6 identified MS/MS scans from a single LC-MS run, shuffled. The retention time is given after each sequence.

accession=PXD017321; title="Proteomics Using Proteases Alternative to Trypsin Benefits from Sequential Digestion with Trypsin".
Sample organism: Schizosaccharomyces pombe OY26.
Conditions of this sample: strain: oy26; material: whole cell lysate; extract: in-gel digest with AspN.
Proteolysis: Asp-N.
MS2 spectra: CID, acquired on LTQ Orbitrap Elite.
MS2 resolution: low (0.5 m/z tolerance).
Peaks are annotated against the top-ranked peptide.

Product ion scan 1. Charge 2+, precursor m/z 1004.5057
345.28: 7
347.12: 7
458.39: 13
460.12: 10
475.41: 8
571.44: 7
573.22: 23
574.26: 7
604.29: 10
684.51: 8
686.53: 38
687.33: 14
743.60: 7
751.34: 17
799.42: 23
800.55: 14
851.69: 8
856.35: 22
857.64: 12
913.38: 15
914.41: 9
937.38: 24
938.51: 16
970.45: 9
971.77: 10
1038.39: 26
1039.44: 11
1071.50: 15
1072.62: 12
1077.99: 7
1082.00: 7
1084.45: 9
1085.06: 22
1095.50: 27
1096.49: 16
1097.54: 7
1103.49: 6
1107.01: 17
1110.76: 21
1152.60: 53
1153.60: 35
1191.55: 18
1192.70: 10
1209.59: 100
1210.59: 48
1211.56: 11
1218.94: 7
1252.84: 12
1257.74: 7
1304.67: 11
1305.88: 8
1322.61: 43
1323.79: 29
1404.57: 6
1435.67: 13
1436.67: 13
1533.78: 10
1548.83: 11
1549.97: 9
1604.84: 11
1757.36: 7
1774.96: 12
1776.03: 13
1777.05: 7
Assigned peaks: {"y5": 475.41, "y6": 604.29, "y7": 751.34, "y9": 937.38, "y10": 1038.39, "y11": 1095.50, "y12": 1152.60, "y13": 1209.59, "y14": 1322.61, "y15": 1435.67, "y16": 1548.83, "b4": 460.12, "b5": 573.22, "b6": 686.53, "b7": 799.42, "b8": 856.35, "b9": 913.38, "b10": 970.45, "b11": 1071.50, "b13": 1257.74, "b14": 1404.57, "b15": 1533.78, "b16": 1604.84, "b18": 1774.96, "y13-18": 1191.55, "y14-18": 1304.67, "b5 isotope": 574.26, "b7 isotope": 800.55, "b9 isotope": 914.41, "y9 isotope": 938.51, "y10 isotope": 1039.44, "b11 isotope": 1072.62, "y11 isotope": 1096.49, "y12 isotope": 1153.60, "y13-18 isotope": 1192.70, "y13 isotope": 1210.59, "y14 isotope": 1323.79, "y15 isotope": 1436.67, "y16 isotope": 1549.97, "b18 isotope": 1776.03}
Plausible peptides:
1. DC(cam)AILIIGGGTGEFEAGISK - 99%
RT: 104.3 min

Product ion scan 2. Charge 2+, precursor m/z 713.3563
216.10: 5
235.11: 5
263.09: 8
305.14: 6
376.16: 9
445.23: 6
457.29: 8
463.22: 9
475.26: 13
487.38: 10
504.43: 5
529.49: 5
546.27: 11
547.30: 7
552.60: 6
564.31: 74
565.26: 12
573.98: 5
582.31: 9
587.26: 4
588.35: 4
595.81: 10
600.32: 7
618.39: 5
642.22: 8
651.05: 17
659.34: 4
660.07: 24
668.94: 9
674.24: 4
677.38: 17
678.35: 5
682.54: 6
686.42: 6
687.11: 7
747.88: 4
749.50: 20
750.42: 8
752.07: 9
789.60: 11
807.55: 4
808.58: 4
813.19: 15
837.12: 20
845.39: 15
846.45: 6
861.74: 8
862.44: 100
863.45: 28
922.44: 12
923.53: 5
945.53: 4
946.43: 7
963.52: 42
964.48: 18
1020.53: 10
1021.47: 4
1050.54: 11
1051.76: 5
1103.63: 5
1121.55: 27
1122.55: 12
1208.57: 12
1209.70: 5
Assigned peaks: {"y3": 305.14, "y5": 463.22, "y6": 564.31, "y7": 677.38, "y9": 922.44, "y10": 1050.54, "y11^2+": 582.31, "b2": 263.09, "b3": 376.16, "b4": 504.43, "b5": 618.39, "b6": 749.50, "b7": 862.44, "b8": 963.52, "b9": 1020.53, "b10": 1121.55, "b11": 1208.57, "b12^2+": 668.94, "y5-18": 445.23, "y6-18": 546.27, "y7-18": 659.34, "b4-17": 487.38, "b5-18": 600.32, "b7-17": 845.39, "b8-18": 945.53, "b8-17": 946.43, "b10-18": 1103.63, "a2": 235.11, "y6 isotope": 565.26, "y7 isotope": 678.35, "b6 isotope": 750.42, "b7-17 isotope": 846.45, "b7 isotope": 863.45, "y9 isotope": 923.53, "b8 isotope": 964.48, "b9 isotope": 1021.47, "b10 isotope": 1122.55, "b11 isotope": 1209.70}
Plausible peptides:
1. DFIKNMITGTSQA - 99%
RT: 90.6 min

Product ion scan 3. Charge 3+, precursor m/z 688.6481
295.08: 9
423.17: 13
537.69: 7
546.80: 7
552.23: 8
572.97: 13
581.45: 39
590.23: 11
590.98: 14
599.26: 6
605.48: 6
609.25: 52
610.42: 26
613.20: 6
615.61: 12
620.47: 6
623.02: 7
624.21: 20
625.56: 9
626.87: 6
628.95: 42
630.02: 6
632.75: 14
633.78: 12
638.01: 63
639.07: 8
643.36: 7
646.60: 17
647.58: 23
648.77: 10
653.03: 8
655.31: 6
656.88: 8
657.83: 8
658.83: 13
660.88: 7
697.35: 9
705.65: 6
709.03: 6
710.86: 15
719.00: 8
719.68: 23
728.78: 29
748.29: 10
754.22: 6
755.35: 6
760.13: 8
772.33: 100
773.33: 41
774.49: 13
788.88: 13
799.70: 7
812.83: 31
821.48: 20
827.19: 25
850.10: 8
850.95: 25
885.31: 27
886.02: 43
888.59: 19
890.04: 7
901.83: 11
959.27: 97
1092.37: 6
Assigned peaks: {"y2": 295.08, "y3": 423.17, "y4": 552.23, "y5": 609.25, "y6": 772.33, "y7": 885.31, "y12^2+": 658.83, "y16^2+": 850.95, "y17^2+": 901.83, "b7": 748.29, "b11": 1092.37, "b11^2+": 546.80, "b12^2+": 590.23, "b14^2+": 728.78, "b16^2+": 821.48, "b18^2+": 959.27, "y6-18": 754.22, "y11-18^2+": 599.26, "b11-18^2+": 537.69, "b12-18^2+": 581.45, "b13-18^2+": 638.01, "y5 isotope": 610.42, "y6 isotope": 773.33}
Plausible peptides:
1. DFTRGNGTGGESIYGEKFE - 99%
RT: 70.1 min

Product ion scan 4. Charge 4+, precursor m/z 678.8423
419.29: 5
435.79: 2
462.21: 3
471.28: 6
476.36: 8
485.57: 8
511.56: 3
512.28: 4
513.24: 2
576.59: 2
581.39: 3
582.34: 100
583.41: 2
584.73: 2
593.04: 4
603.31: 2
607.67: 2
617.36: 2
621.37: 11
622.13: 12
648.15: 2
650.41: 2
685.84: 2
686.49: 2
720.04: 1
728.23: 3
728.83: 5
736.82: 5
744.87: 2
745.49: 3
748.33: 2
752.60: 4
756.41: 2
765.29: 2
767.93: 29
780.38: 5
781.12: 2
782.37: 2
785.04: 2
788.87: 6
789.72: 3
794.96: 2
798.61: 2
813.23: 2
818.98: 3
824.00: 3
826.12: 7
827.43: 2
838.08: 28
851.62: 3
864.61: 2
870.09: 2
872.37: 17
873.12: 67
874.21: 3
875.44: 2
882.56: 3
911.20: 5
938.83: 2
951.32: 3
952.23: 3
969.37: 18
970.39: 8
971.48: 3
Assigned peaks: {"y5": 603.31, "y11^2+": 621.37, "y14^2+": 824.00, "y15^2+": 872.37, "y15^3+": 582.34, "b10": 969.37, "b10^2+": 485.57, "b10 isotope": 970.39}
Plausible peptides:
1. DSGDGVTHTVPIYEGYALPHAIMRL - 99%
RT: 98.5 min

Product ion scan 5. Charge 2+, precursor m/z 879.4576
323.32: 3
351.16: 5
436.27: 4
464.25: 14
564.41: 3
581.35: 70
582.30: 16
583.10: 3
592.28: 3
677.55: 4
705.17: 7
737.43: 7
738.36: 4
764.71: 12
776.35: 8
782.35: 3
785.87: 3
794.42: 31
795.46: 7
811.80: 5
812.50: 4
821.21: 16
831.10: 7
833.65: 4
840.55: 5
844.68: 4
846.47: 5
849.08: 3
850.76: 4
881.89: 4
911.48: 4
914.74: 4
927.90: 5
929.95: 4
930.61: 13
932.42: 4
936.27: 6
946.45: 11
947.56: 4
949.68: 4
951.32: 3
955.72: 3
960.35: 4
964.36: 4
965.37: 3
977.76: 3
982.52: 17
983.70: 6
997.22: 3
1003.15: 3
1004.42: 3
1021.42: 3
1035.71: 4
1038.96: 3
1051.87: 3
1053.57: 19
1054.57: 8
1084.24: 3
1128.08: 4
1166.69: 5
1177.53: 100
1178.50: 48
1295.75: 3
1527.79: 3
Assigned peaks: {"y6": 581.35, "y7": 737.43, "y8": 794.42, "y10": 982.52, "y11": 1053.57, "y12": 1166.69, "y13": 1295.75, "b5": 592.28, "b6": 705.17, "b7": 776.35, "b9": 964.36, "b10": 1021.42, "b11": 1177.53, "b15": 1527.79, "b15^2+": 764.71, "b9-18": 946.45, "y6 isotope": 582.30, "y7 isotope": 738.36, "y8 isotope": 795.46, "b9-18 isotope": 947.56, "b9 isotope": 965.37, "y10 isotope": 983.70, "y11 isotope": 1054.57, "b11 isotope": 1178.50}
Plausible peptides:
1. DEAFEIATSGRPGPVLV - 99%
RT: 98.9 min

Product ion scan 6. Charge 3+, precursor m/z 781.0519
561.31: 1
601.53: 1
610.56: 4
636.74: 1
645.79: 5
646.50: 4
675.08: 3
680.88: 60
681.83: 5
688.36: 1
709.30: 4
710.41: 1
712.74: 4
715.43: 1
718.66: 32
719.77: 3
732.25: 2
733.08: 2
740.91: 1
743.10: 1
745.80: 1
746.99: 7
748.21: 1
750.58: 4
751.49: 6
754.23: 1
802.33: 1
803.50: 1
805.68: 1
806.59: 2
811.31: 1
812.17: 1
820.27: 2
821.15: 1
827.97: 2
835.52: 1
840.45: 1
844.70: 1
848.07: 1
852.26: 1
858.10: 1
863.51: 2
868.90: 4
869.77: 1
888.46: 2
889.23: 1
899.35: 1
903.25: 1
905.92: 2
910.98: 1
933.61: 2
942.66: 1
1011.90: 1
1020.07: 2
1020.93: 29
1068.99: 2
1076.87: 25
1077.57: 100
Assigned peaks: {"b11^2+": 610.56, "b12^2+": 645.79, "b18^3+": 680.88, "b19^2+": 1076.87, "b19^3+": 718.66, "b16-18^2+": 868.90, "y18^2+ or b18^2+": 1020.93}
Plausible peptides:
1. DQGNRTTPSYVAFTDTERLIG - 99%
RT: 91.1 min